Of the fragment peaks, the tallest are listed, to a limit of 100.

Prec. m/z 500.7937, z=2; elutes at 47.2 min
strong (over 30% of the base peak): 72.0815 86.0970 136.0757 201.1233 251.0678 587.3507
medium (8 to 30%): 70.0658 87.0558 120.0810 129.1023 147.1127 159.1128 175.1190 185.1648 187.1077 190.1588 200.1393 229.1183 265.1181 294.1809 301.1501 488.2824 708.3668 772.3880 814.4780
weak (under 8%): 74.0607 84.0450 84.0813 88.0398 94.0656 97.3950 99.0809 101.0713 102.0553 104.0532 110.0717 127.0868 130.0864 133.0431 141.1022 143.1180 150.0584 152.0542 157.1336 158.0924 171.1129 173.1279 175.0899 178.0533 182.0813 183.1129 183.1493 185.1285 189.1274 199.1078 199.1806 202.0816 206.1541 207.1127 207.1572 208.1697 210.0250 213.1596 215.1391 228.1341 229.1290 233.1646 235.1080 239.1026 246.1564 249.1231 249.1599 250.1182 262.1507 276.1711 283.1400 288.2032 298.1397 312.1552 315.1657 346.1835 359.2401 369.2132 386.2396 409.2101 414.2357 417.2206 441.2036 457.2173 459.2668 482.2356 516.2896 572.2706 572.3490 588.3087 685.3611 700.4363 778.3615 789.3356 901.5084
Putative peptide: VSNIVELAR
ID confidence: 0.99
Mods: none; Theoretical neutral mass: 999.5713 Da; Precursor error: +1.6 ppm; Intensity explained: 43%; Cleavages seen: 8 of 8; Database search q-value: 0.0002; Source protein: Succinate--CoA ligase [ADP-forming] subunit beta, mitochondrial (PLOB_00014794, A0ABN8NGG5); Protein positions: 436-444; Species: Porites lobata; Measured neutral mass: 999.573 Da; Residues the ladder does not order: none
Fragment assignments:
y1: 175.1190
y2: 246.1564
y3: 359.2401
y4: 488.2824
y5: 587.3507
y5++: 294.1809
y6: 700.4363
y7: 814.4780
y8: 901.5084
b2: 187.1077
b3: 301.1501
b4: 414.2357
y1-NH3: 158.0924
y2-NH3: 229.1290
b3-H2O: 283.1400
a2: 159.1128
a4: 386.2396
int. SNI: 315.1657
imm. V: 72.0815
imm. E-H2O: 84.0450
imm. L/I: 86.0970
imm. N: 87.0558
imm. E: 102.0553

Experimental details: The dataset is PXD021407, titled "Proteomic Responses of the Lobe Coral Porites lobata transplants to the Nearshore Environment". Sample organism: Porites lobata. Conditions of this sample: material: coral fragment; extract: host S9 post-mitochondrial protein fraction, tryptic digest. Protein digestion was performed with trypsin. Instrument: Q Exactive (fragmentation by HCD).